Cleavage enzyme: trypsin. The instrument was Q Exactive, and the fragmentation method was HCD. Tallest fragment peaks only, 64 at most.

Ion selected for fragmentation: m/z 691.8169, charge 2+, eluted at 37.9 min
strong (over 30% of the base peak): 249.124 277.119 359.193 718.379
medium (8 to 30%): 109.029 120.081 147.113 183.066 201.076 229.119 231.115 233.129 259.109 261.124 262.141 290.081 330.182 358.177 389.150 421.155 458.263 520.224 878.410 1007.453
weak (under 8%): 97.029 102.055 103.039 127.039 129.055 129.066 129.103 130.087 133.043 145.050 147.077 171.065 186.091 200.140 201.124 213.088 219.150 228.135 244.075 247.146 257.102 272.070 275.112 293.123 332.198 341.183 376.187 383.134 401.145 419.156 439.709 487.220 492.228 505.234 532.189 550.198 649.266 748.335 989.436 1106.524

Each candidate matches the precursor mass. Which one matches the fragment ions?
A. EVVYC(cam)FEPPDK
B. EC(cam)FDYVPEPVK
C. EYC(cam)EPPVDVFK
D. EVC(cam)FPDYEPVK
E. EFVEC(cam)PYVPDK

EFVEC(cam)PYVPDK, option E. b and y ions with a match: 4 for A, 2 for B, 1 for C, 3 for D and 12 for E.

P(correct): 99%
Fragment assignments: 359.193: y3; 249.124: a2; 277.119: b2; 718.379: y6; 878.410: y7; 120.081: imm(F); 358.177: b3-H2O; 147.113: y1; 229.119: int. VE; 261.124: int. PY; 421.155: int. C(cam)PY; 262.141: y2; 458.263: y4; 259.109: b2-H2O; 290.081: int. EC(cam); 520.224: int. C(cam)PYV; 1007.453: y8; 389.150: int. VEC(cam); 233.129: int. PY-CO; 133.043: imm(C(cam)); 341.183: y3-H2O; 129.103: y1-H2O; 1106.524: y9; 213.088: int. PD; 487.220: b4-H2O; 201.124: int. VE-CO; 376.187: b3; 130.087: y1-NH3; 102.055: a1; 439.709: y7^2; 989.436: y8-H2O; 550.198: int. EC(cam)PY; 272.070: int. EC(cam)-H2O; 219.150: int. FV-CO; 505.234: b4; 247.146: int. FV